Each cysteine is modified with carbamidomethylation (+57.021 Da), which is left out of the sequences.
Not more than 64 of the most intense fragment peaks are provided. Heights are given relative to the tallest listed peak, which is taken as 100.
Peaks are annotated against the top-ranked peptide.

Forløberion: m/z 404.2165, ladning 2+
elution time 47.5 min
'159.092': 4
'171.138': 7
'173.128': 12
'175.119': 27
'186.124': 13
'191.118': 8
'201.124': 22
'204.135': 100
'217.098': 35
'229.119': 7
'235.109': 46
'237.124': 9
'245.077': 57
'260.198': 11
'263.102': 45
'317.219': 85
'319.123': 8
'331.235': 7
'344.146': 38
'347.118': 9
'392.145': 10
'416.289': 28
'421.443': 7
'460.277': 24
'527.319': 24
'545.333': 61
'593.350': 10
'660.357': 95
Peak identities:
186.124: y2-H2O
201.124: int EV-CO
204.135: y2
229.119: int EV
235.109: a2
245.077: int DE
263.102: b2
317.219: y3
344.146: int DEV
392.145: b3
416.289: y4
527.319: y5-H2O
545.333: y5
660.357: y6
Sequences that fit: {"FDEVLGK": "secure"}
Modifications: none | Molecular formula: C37H58N8O12 | Matched intensity: 78% | Bond coverage: 5 of 6 | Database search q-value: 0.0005 | Protein: Steroid 5-alpha reductase C-terminal domain-containing protein (THAPSDRAFT_17073, B8BUP0) | Neutral mass: 806.418 Da

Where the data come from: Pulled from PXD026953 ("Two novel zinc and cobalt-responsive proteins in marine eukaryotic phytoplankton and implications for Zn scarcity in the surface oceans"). Recorded for this sample: organism: Thalassiosira pseudonana; strain: CCMP1335; material: whole cells; treatment: cobalt added (no zinc); time: log phase; medium: EDTA-buffered trace metal seawater medium. Digestion: trypsin. The peptides were measured on Q Exactive.